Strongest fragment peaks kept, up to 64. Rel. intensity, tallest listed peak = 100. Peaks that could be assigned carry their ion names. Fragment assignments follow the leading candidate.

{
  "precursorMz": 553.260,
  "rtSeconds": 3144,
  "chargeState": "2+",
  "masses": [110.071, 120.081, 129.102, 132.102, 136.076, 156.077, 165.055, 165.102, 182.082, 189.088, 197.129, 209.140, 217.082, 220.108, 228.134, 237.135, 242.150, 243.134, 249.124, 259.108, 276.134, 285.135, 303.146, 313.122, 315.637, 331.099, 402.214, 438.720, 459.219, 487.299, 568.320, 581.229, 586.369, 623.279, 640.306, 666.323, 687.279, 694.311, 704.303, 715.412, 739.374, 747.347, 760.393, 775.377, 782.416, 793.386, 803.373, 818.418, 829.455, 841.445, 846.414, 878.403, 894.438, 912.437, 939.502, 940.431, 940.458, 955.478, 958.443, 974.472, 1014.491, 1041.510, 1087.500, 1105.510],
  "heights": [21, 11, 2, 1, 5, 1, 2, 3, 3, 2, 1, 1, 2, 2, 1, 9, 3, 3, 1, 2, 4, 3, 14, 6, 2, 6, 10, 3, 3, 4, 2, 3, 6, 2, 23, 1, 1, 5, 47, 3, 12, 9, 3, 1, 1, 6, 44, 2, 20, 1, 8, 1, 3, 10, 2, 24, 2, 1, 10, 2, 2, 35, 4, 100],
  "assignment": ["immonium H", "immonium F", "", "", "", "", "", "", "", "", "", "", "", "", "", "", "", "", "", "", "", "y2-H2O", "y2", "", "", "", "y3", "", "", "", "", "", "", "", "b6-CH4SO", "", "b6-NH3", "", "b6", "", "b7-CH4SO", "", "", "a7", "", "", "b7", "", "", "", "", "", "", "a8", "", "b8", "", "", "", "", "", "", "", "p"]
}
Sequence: REM[+15.9949]GVDVHF
Est. probability: 90%
Modifications: oxidation on M3
Calculated mass: 1104.5022 Da
Share of listed intensity explained: 61%
Cleavages seen: 3 of 8
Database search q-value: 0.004
Species: Homo sapiens
Residues the ladder does not order: R1-D6

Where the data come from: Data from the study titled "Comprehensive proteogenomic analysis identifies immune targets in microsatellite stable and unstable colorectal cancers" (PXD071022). The sample under study is from Homo sapiens. Recorded for this sample: material: primary tumor tissue (colon); clinical group: colorectal adenocarcinoma; extract: HLA class I peptides (W6/32 immunoprecipitation). Protease: none. The mass spectrometer was Orbitrap Ascend.